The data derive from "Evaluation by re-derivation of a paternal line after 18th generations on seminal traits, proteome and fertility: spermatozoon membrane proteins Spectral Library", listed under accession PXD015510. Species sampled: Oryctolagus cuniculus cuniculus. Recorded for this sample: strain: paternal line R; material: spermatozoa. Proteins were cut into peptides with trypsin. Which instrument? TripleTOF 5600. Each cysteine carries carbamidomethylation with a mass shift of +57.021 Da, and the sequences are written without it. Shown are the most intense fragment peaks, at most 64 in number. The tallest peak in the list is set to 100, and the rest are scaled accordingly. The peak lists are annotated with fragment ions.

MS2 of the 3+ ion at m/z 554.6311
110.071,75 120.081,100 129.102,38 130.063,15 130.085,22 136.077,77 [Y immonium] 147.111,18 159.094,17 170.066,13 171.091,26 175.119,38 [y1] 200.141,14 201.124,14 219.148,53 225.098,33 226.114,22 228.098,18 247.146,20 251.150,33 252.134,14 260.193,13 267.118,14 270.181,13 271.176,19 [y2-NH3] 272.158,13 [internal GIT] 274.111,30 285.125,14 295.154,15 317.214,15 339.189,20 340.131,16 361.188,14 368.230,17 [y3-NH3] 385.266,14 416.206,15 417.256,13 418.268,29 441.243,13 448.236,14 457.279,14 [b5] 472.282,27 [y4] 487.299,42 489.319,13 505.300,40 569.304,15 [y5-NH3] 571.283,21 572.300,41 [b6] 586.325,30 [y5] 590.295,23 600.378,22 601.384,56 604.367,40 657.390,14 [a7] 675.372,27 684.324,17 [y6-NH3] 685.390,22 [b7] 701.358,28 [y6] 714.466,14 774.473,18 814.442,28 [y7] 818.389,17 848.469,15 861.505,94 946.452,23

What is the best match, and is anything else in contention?
KGITGDIYLDNSPLR (confidence 0.99)

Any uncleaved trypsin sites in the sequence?
The count is 1, after K1.

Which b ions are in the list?
b5, b6 and b7.

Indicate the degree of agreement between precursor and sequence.
Error -4.2 ppm vs. calculated m/z 554.6334.